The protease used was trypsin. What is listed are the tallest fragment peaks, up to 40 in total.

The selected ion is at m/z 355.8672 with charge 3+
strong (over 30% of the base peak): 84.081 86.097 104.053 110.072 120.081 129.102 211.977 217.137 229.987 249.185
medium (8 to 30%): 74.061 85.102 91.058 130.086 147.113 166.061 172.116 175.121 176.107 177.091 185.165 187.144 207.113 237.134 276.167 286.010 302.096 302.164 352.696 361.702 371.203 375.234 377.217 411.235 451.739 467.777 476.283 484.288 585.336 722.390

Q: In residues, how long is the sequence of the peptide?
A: It has 9 residues.

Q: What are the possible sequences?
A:
#1 MIVHTLSHK [99%]

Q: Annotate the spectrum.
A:
m/z 74.061: y1^2
m/z 84.081: imm K-NH3
m/z 86.097: imm L/I
m/z 104.053: imm M
m/z 110.072: imm H
m/z 129.102: y1-H2O
m/z 130.086: y1-NH3
m/z 147.113: y1
m/z 217.137: a2
m/z 352.696: y6-H2O^2
m/z 361.702: y6^2
m/z 371.203: y3
m/z 411.235: y7^2
m/z 467.777: y8^2
m/z 484.288: y4
m/z 585.336: y5
m/z 722.390: y6